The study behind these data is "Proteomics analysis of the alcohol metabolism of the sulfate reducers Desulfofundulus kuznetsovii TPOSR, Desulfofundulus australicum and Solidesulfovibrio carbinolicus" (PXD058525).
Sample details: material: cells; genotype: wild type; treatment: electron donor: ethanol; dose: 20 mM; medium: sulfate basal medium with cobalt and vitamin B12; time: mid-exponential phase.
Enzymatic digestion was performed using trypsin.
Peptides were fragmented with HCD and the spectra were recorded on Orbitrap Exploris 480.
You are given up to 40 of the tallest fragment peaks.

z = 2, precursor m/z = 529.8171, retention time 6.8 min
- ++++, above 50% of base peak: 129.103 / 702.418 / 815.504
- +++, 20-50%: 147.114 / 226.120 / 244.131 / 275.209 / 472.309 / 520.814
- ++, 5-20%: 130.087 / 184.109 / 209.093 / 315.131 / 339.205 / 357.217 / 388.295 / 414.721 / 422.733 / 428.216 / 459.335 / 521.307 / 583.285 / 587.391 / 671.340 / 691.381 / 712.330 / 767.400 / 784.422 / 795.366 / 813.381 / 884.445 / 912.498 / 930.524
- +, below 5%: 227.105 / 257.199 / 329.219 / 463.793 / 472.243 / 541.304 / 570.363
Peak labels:
147.114,y1 +K
275.209,y2 +K
388.295,y3 +I
459.335,y4 +A
587.391,y5 +Q
702.418,y6 +D
815.504,y7 +I
244.131,b2 +DK
357.217,b3 +I
472.243,b4 +D
671.340,b6 +QA
784.422,b7 +I
129.103,y1-H2O
130.087,y1-NH3
257.199,y2-H2O
570.363,y5-NH3
463.793,y8-NH3 2+
226.120,b2-H2O
227.105,b2-NH3
339.205,b3-H2O
767.400,b7-NH3
329.219,a3
520.814,parent-H2O 2+
521.307,parent-NH3 2+
315.131,DQA internal
428.216,IDQA internal
Best hit: DKIDQAIKK
How sure: very high
Mods: none
Calculated mass: 1057.6132 Da
Mass error: +6.1 ppm
Explained intensity: 81%
Bond coverage: 7 of 8
Source protein: Probable transcriptional regulatory protein C3Y92_06750 (C3Y92_06750, A0A4P6HLX6)
Protein positions: 64-72
Observed mass: 1057.620 Da
Order not fixed by the main ion series: D1-K2